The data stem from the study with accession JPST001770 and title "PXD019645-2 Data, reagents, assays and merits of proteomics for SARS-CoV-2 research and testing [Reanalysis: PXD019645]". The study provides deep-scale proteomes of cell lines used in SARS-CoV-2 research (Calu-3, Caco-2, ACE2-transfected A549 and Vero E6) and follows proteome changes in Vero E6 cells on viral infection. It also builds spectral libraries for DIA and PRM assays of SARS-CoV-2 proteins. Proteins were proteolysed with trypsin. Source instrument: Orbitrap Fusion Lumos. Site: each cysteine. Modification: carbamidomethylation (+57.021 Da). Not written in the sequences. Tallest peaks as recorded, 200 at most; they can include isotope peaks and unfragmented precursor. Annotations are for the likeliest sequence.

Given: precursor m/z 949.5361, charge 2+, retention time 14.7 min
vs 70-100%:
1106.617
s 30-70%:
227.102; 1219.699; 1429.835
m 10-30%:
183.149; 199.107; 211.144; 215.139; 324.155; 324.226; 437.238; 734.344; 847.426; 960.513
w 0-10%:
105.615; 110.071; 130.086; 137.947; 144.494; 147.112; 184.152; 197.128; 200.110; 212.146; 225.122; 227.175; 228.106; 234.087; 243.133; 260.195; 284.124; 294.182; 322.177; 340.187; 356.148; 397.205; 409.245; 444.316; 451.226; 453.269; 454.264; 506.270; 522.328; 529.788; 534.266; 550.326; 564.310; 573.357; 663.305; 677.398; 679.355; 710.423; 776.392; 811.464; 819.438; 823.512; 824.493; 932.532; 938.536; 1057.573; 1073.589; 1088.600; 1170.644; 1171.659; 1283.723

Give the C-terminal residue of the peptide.
Lysine (K).

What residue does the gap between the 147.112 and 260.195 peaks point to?
Gap 113.083: leucine or isoleucine (L/I), residue mass 113.084.

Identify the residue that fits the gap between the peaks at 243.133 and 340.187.
A gap of 97.054 fits proline (P), residue mass 97.053.

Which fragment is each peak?
1106.62 y10, 1429.84 y13, 227.10 internal PE, 1219.70 y11, 211.14 internal LP, 183.15 internal LP-CO, 199.11 internal PE-CO, 437.24 internal LPEP, 324.23 internal PIL, 324.16 internal PEP, 215.14 a2, 663.31 internal PADLHE, 823.51 y7, 243.13 b2, 710.42 y6, 534.27 internal PADLH, 340.19 b3, 938.54 y8, 228.11 internal PE M+1, 322.18 b3-H2O, 1170.64 b11-H2O, 444.32 y4, 260.20 y2, 212.15 internal LP M+1, 679.36 b6, 573.36 y5, 147.11 y1, 451.23 internal LHEA, 184.15 internal LP-CO M+1, 1088.60 y10-H2O, 284.12 internal PAD, 200.11 internal PE-CO M+1, 397.21 internal LPAD, 225.12 b2-H2O, 453.27 internal EPIL, 110.07 imm H, 227.18 internal IL, 130.09 y1-NH3

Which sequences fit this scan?
ELPEPILPADLHEALLK, probability 0.99

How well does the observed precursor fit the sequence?
Theoretical m/z 949.5353; mass error +0.8 ppm.

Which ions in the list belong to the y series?
y1, y2, y4, y5, y6, y7, y8, y10, y11 and y13.

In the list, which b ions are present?
b2, b3 and b6.

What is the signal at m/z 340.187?
At m/z 340.187 the ion is b3, which denotes the first 3 residues (ELP), charge 1+.